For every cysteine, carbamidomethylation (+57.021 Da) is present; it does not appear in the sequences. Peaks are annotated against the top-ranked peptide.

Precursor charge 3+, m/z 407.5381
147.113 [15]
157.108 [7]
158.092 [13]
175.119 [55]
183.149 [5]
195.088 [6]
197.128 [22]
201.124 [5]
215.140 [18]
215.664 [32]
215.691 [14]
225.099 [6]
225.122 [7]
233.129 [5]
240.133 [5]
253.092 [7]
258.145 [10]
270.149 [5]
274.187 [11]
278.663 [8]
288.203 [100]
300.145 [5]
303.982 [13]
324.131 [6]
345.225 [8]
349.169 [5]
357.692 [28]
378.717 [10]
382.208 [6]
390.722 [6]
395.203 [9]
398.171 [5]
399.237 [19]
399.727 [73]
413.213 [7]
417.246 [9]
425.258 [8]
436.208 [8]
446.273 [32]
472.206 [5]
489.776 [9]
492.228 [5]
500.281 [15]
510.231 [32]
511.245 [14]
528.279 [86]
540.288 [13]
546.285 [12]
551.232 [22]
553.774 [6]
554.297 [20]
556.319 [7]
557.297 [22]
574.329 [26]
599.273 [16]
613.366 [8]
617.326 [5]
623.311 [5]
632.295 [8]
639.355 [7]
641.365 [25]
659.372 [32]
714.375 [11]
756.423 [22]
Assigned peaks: 147.113 is y1; 349.169 is y3; 436.208 is y4; 551.232 is y5; 258.145 is b2; 557.297 is b5; 240.133 is b2-H2O; 270.149 is b5-H2O++
Top candidate: KEEGIIDSSDK
Estimated confidence: good, 90%
Elemental formula: C50H85N13O22 | Monoisotopic mass: 1219.5932 Da | Matched intensity: 9% | Backbone bonds with an ion: 6 of 10 | Source protein: Eukaryotic translation initiation factor 5 (EIF5, F1N0F7) | Protein positions: 249-259 | Observed mass: 1219.592 Da

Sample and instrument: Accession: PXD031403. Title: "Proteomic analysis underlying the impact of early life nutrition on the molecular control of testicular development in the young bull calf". Biological source: Bos taurus. Conditions of this sample: material: testes parenchyma. Enzyme used for proteolysis: trypsin. Instrument: Q Exactive (fragmentation by HCD).